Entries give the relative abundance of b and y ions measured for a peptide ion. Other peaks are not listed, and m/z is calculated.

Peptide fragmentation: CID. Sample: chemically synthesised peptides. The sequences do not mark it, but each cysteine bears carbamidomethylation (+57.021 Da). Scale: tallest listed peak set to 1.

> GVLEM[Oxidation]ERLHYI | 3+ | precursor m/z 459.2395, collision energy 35
> (132.102, 0.01) y1
> (157.097, 0.03) b2
> (270.181, 0.01) b3
> (273.158, 0.01) y4^2
> (295.165, 0.01) y2
> (351.208, 0.01) y5^2
> (399.224, 0.01) b4
> (415.730, 0.01) y6^2
> (416.205, 0.01) b7^2
> (432.224, 0.01) y3
> (489.247, 0.01) y7^2
> (541.277, 0.01) b9^2
> (545.308, 0.01) y4
> (546.259, 0.01) b5
> (553.769, 0.09) y8^2
> (610.311, 1.00) y9^2
> (622.808, 0.01) b10^2
> (675.302, 0.01) b6
> (701.409, 0.01) y5
> (830.452, 0.01) y6
> (831.403, 0.01) b7
> (944.487, 0.01) b8
> (977.487, 0.01) y7
> (1106.530, 0.01) y8

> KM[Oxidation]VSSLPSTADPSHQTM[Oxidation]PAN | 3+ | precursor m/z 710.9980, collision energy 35
> (204.098, 0.01) y2
> (275.139, 0.01) b5^2
> (276.138, 0.01) b2
> (301.151, 0.22) y3
> (375.206, 0.01) b3
> (380.207, 0.01) b7^2
> (448.186, 0.01) y4
> (451.195, 0.01) y8^2
> (462.238, 0.01) b4
> (474.247, 0.01) b9^2
> (499.722, 0.03) y9^2
> (509.766, 0.01) b10^2
> (549.234, 0.01) y5
> (549.270, 0.01) b5
> (557.235, 0.01) y10^2
> (567.279, 0.03) b11^2
> (592.754, 0.01) y11^2
> (615.805, 0.01) b12^2
> (659.321, 0.02) b13^2
> (662.354, 0.03) b6
> (677.292, 0.01) y6
> (686.794, 0.01) y13^2
> (727.851, 0.01) b14^2
> (735.320, 0.01) y14^2
> (759.407, 0.01) b7
> (791.862, 0.01) y15^2
> (791.880, 0.01) b15^2
> (814.351, 0.01) y7
> (835.378, 0.01) y16^2
> (842.404, 0.09) b16^2
> (846.439, 0.01) b8
> (878.894, 0.01) y17^2
> (901.383, 0.01) y8
> (915.922, 1.00) b17^2
> (928.428, 0.01) y18^2
> (947.487, 0.01) b9
> (964.448, 0.01) b18^2
> (998.436, 0.02) y9
> (999.967, 0.23) b19^2
> (1001.946, 0.01) y19^2
> (1018.524, 0.01) b10
> (1113.463, 0.01) y10
> (1133.551, 0.02) b11
> (1184.500, 0.01) y11
> (1230.604, 0.01) b12
> (1285.548, 0.01) y12
> (1317.635, 0.01) b13
> (1372.580, 0.01) y13
> (1683.801, 0.01) b16

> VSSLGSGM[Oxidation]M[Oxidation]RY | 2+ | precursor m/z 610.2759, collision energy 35
> (182.081, 0.01) y1
> (187.108, 0.03) b2
> (274.140, 0.03) b3
> (338.182, 0.05) y2
> (345.141, 0.03) y5^2
> (387.224, 0.08) b4
> (388.657, 0.02) y6^2
> (417.168, 0.12) y7^2
> (444.245, 0.06) b5
> (473.710, 0.16) y8^2
> (485.218, 0.12) y3
> (517.226, 0.58) y9^2
> (519.739, 0.21) b10^2
> (531.277, 0.04) b6
> (560.742, 0.20) y10^2
> (588.299, 0.01) b7
> (632.253, 0.07) y4
> (689.275, 0.30) y5
> (735.334, 0.01) b8
> (776.307, 0.33) y6
> (833.328, 1.00) y7
> (882.370, 0.02) b9
> (946.412, 0.10) y8
> (1033.444, 0.11) y9
> (1038.471, 0.01) b10
> (1120.476, 0.02) y10

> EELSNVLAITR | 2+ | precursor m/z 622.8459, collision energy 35
> (175.119, 0.01) y1
> (259.092, 0.06) b2
> (276.167, 0.31) y2
> (287.190, 0.01) y5^2
> (372.177, 0.03) b3
> (389.251, 0.29) y3
> (437.261, 0.02) y8^2
> (459.209, 0.03) b4
> (460.288, 0.51) y4
> (493.803, 0.22) y9^2
> (558.325, 0.06) y10^2
> (573.251, 1.00) b5
> (573.372, 1.00) y5
> (672.320, 0.58) b6
> (672.440, 0.58) y6
> (785.404, 0.05) b7
> (786.483, 0.27) y7
> (856.441, 0.07) b8
> (873.515, 0.28) y8
> (969.525, 0.10) b9
> (986.599, 0.18) y9
> (1070.573, 0.02) b10
> (1115.642, 0.01) y10

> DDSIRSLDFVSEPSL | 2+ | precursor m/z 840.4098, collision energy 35
> (316.187, 0.36) y3
> (318.093, 0.01) b3
> (394.201, 0.01) b7^2
> (431.177, 0.01) b4
> (445.229, 0.03) y4
> (525.249, 0.02) b9^2
> (532.261, 0.10) y5
> (587.278, 0.04) b5
> (618.299, 0.06) b11^2
> (625.325, 0.01) y11^2
> (631.330, 0.08) y6
> (674.310, 0.04) b6
> (725.383, 0.21) y13^2
> (731.346, 0.05) b13^2
> (774.862, 1.00) b14^2
> (778.398, 0.08) y7
> (782.896, 0.35) y14^2
> (787.394, 0.14) b7
> (893.425, 0.04) y8
> (902.421, 0.07) b8
> (1006.509, 0.03) y9
> (1049.490, 0.10) b9
> (1093.541, 0.02) y10
> (1148.558, 0.40) b10
> (1235.590, 0.08) b11
> (1249.642, 0.02) y11
> (1362.726, 0.01) y12
> (1364.633, 0.50) b12
> (1449.758, 0.03) y13
> (1548.718, 0.01) b14
> (1564.785, 0.01) y14

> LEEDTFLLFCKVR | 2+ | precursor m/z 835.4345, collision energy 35
> (243.134, 0.03) b2
> (274.187, 0.05) y2
> (372.177, 0.03) b3
> (402.282, 0.07) y3
> (411.736, 0.02) y6^2
> (468.278, 0.02) y7^2
> (487.203, 0.08) b4
> (541.813, 0.07) y8^2
> (562.313, 0.40) y4
> (588.251, 0.09) b5
> (592.336, 0.34) y9^2
> (649.850, 0.17) y10^2
> (698.844, 0.01) b11^2
> (709.381, 1.00) y5
> (714.371, 0.50) y11^2
> (735.320, 0.12) b6
> (748.379, 0.02) b12^2
> (778.893, 0.27) y12^2
> (822.465, 0.89) y6
> (848.404, 0.11) b7
> (935.549, 0.82) y7
> (961.488, 0.09) b8
> (1082.618, 0.48) y8
> (1108.556, 0.04) b9
> (1183.666, 0.29) y9
> (1268.587, 0.02) b10
> (1298.693, 0.12) y10
> (1396.682, 0.02) b11
> (1427.735, 0.15) y11
> (1495.750, 0.17) b12
> (1556.778, 0.01) y12

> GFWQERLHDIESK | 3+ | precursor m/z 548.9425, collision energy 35
> (182.097, 0.01) y3^2
> (205.097, 0.04) b2
> (234.145, 0.19) y2
> (296.153, 0.01) y5^2
> (363.187, 0.02) y3
> (364.682, 0.04) y6^2
> (391.176, 0.03) b3
> (421.224, 0.03) y7^2
> (459.235, 0.04) b7^2
> (476.271, 0.09) y4
> (499.275, 0.09) y8^2
> (519.235, 0.04) b4
> (527.765, 0.09) b8^2
> (563.796, 0.13) y9^2
> (585.278, 0.17) b9^2
> (591.298, 0.07) y5
> (627.826, 0.22) y10^2
> (641.820, 0.09) b10^2
> (648.278, 0.03) b5
> (706.341, 1.00) b11^2
> (720.865, 0.86) y11^2
> (728.357, 0.07) y6
> (749.857, 0.11) b12^2
> (794.399, 0.01) y12^2
> (804.379, 0.02) b6
> (841.441, 0.01) y7
> (917.463, 0.02) b7
> (997.543, 0.01) y8
> (1054.522, 0.01) b8
> (1126.585, 0.01) y9
> (1282.633, 0.01) b10

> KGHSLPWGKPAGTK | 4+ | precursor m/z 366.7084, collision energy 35
> (137.410, 0.01) b4^3
> (147.113, 0.01) y1
> (162.095, 0.01) b3^2
> (175.104, 0.01) b5^3
> (186.124, 0.01) b2
> (188.613, 0.01) y4^2
> (201.127, 0.01) y6^3
> (205.611, 0.01) b4^2
> (207.455, 0.01) b6^3
> (220.134, 0.01) y7^3
> (237.140, 0.07) y5^2
> (248.160, 0.09) y2
> (262.153, 0.17) b5^2
> (269.482, 0.01) b7^3
> (282.161, 0.01) y8^3
> (288.489, 0.01) b8^3
> (301.187, 0.01) y6^2
> (305.182, 0.01) y3
> (310.679, 0.01) b6^2
> (314.512, 1.00) y9^3
> (323.183, 0.01) b3
> (329.698, 0.03) y7^2
> (331.187, 0.02) b9^3
> (352.206, 0.01) y10^3
> (376.219, 0.01) y4
> (381.217, 0.01) y11^3
> (387.217, 0.01) b11^3
> (403.719, 0.01) b7^2
> (406.224, 0.01) b12^3
> (410.215, 0.02) b4
> (422.737, 0.07) y8^2
> (426.903, 0.01) y12^3
> (432.230, 0.03) b8^2
> (471.264, 0.53) y9^2
> (473.272, 0.07) y5
> (496.277, 0.01) b9^2
> (523.299, 0.10) b5
> (527.806, 0.01) y10^2
> (571.322, 0.01) y11^2
> (608.833, 0.01) b12^2
> (620.352, 0.01) b6
> (658.388, 0.02) y7
> (659.357, 0.01) b13^2
> (668.362, 0.01) y13^2
> (806.431, 0.01) b7
> (844.468, 0.01) y8
> (863.452, 0.01) b8
> (941.520, 0.01) y9

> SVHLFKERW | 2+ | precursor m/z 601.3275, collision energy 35
> (187.108, 0.01) b2
> (205.097, 0.01) y1
> (219.129, 0.01) b4^2
> (324.167, 0.18) b3
> (361.198, 0.06) y2
> (383.206, 0.01) y5^2
> (421.232, 0.01) b7^2
> (437.251, 0.11) b4
> (439.748, 0.02) y6^2
> (490.241, 0.12) y3
> (499.283, 0.22) b8^2
> (508.277, 1.00) y7^2
> (557.811, 0.03) y8^2
> (584.319, 0.12) b5
> (618.336, 0.14) y4
> (712.414, 0.02) b6
> (765.404, 0.40) y5
> (841.457, 0.02) b7
> (878.488, 0.24) y6
> (997.558, 0.01) b8
> (1015.547, 0.04) y7
> (1114.616, 0.01) y8

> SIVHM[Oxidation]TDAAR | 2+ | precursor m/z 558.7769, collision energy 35
> (175.119, 0.08) y1
> (201.123, 0.10) b2
> (246.156, 0.03) y2
> (267.138, 0.02) y5^2
> (300.192, 0.05) b3
> (317.193, 0.30) y3
> (343.171, 0.02) b6^2
> (409.185, 1.00) y7^2
> (432.220, 0.09) y4
> (436.203, 0.03) b8^2
> (437.251, 0.23) b4
> (458.719, 0.97) y8^2
> (515.261, 0.10) y9^2
> (533.268, 0.26) y5
> (584.286, 0.08) b5
> (680.303, 0.42) y6
> (685.334, 0.03) b6
> (800.361, 0.26) b7
> (817.362, 0.36) y7
> (871.398, 0.06) b8
> (916.431, 0.15) y8
> (942.435, 0.14) b9
> (1029.515, 0.01) y9

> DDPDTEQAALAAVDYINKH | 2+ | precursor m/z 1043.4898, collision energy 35
> (328.114, 0.01) b3
> (398.215, 0.01) y3
> (443.141, 0.01) b4
> (511.299, 0.01) y4
> (544.189, 0.01) b5
> (572.311, 0.01) y10^2
> (643.349, 0.01) y12^2
> (673.231, 0.02) b6
> (674.362, 0.09) y5
> (707.378, 0.01) y13^2
> (771.899, 0.03) y14^2
> (789.389, 0.09) y6
> (801.290, 0.02) b7
> (822.423, 0.15) y15^2
> (872.327, 0.05) b8
> (879.936, 0.02) y16^2
> (888.457, 0.08) y7
> (928.463, 1.00) y17^2
> (943.364, 0.07) b9
> (959.495, 0.12) y8
> (985.976, 0.17) y18^2
> (1030.532, 0.11) y9
> (1056.448, 0.03) b10
> (1127.485, 0.06) b11
> (1143.616, 0.10) y10
> (1198.522, 0.05) b12
> (1214.653, 0.08) y11
> (1285.690, 0.07) y12
> (1297.591, 0.04) b13
> (1412.618, 0.01) b14
> (1413.749, 0.04) y13
> (1542.791, 0.01) y14
> (1575.681, 0.01) b15
> (1643.839, 0.01) y15
> (1688.765, 0.01) b16
> (1758.866, 0.01) y16
> (1802.808, 0.01) b17
> (1855.918, 0.01) y17
> (1930.903, 0.01) b18

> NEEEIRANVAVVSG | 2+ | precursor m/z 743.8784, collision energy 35
> (244.093, 0.01) b2
> (262.140, 0.06) y3
> (361.208, 0.02) y4
> (373.135, 0.01) b3
> (432.245, 0.05) y5
> (493.293, 0.01) y10^2
> (502.178, 0.02) b4
> (528.259, 0.03) b9^2
> (531.314, 0.02) y6
> (563.778, 0.20) b10^2
> (613.312, 1.00) b11^2
> (615.262, 0.03) b5
> (622.336, 0.01) y12^2
> (645.357, 0.04) y7
> (662.846, 0.98) b12^2
> (706.362, 0.39) b13^2
> (716.394, 0.06) y8
> (771.363, 0.03) b6
> (842.400, 0.02) b7
> (872.495, 0.02) y9
> (956.443, 0.04) b8
> (985.579, 0.01) y10
> (1055.512, 0.18) b9
> (1114.621, 0.01) y11
> (1126.549, 0.10) b10
> (1225.617, 0.29) b11
> (1243.664, 0.01) y12
> (1324.686, 0.01) b12
> (1372.707, 0.01) y13